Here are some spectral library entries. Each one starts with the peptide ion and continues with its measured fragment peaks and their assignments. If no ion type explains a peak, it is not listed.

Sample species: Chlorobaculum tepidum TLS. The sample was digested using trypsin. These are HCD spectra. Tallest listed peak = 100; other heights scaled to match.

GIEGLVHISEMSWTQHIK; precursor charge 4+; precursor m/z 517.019
[
- 260.197/18 (y(2))
- 300.155/13 (b(3))
- 350.219/10 (internal LVH)
- 367.172/28 (internal TQH)
- 379.209/9 (internal QHI)
- 379.245/8 (y(3)-H2O)
- 397.256/34 (y(3))
- 398.211/18 (y(6)-NH3(2+))
- 406.724/9 (y(6)(2+))
- 407.238/7 (internal GLVH)
- 467.226/7 (internal HISE)
- 480.256/13 (internal TQHI)
- 507.305/13 (y(4)-H2O)
- 508.288/28 (y(4)-NH3)
- 525.315/17 (y(4))
- 553.253/7 (internal WTQH)
- 623.796/8 (y(10)(2+))
- 626.362/100 (y(5))
- 748.867/16 (y(12)(2+))
- 812.441/48 (y(6))
- 899.473/75 (y(7))
- 1030.514/12 (y(8))
- 1246.583/24 (y(10))
- 1359.667/9 (y(11))
]
Confidence: very high

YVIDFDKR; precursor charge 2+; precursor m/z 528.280
[
- 185.165/6 (internal VI-CO)
- 201.123/2 (internal ID-CO)
- 213.160/2 (internal VI)
- 229.118/5 (internal ID)
- 235.144/96 (a(2))
- 263.104/1 (internal DF)
- 263.139/30 (b(2))
- 283.159/2 (y(4)(2+))
- 286.187/2 (y(2)-NH3)
- 303.214/65 (y(2))
- 328.186/1 (internal VID)
- 340.672/5 (y(5)(2+))
- 358.209/2 (b(3)-H2O)
- 397.214/14 (y(6)(2+))
- 401.214/1 (y(3)-NH3)
- 418.241/4 (y(3))
- 446.748/5 (y(7)(2+))
- 491.214/1 (internal IDFD)
- 491.251/1 (b(4))
- 548.282/3 (y(4)-NH3)
- 565.309/25 (y(4))
- 662.325/1 (y(5)-H2O)
- 663.309/2 (y(5)-NH3)
- 680.335/50 (y(5))
- 775.408/2 (y(6)-H2O)
- 776.394/3 (y(6)-NH3)
- 793.419/100 (y(6))
- 892.488/15 (y(7))
]
Confidence: very high

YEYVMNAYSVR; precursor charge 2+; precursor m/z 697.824
[
- 187.107/3 (internal SV)
- 235.144/24 (internal YV-CO)
- 251.101/3 (internal YS)
- 263.139/9 (internal YV)
- 265.118/73 (a(2))
- 274.187/5 (y(2))
- 293.113/86 (b(2))
- 317.128/4 (internal MNA)
- 344.193/3 (y(3)-NH3)
- 361.220/10 (y(3))
- 392.181/4 (internal EYV)
- 456.176/18 (b(3))
- 507.256/4 (y(4)-NH3)
- 524.284/12 (y(4))
- 578.292/3 (y(5)-NH3)
- 595.320/15 (y(5))
- 692.337/7 (y(6)-NH3)
- 709.362/41 (y(6))
- 822.391/3 (y(7)-H2O)
- 823.377/7 (y(7)-NH3)
- 840.402/100 (y(7))
- 939.471/65 (y(8))
- 1084.524/4 (y(9)-H2O)
- 1102.534/77 (y(9))
- 1231.579/11 (y(10))
]
Confidence: very high

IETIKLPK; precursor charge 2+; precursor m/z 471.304
[
- 183.150/7 (internal LP-CO)
- 211.144/10 (internal LP)
- 215.139/100 (a(2))
- 226.155/11 (y(2)-H2O)
- 242.186/13 (internal IK)
- 243.134/50 (b(2))
- 244.165/59 (y(2))
- 326.172/9 (b(3)-H2O)
- 343.233/7 (internal TIK)
- 344.181/14 (b(3))
- 350.242/12 (y(6)(2+))
- 357.250/23 (y(3))
- 405.758/17 (y(7)-H2O(2+))
- 456.318/52 (internal TIKL)
- 485.344/18 (y(4))
- 567.349/21 (b(5)-H2O)
- 585.360/26 (b(5))
- 598.428/10 (y(5))
- 698.440/9 (b(6))
- 699.476/68 (y(6))
- 828.519/33 (y(7))
]
Confidence: very high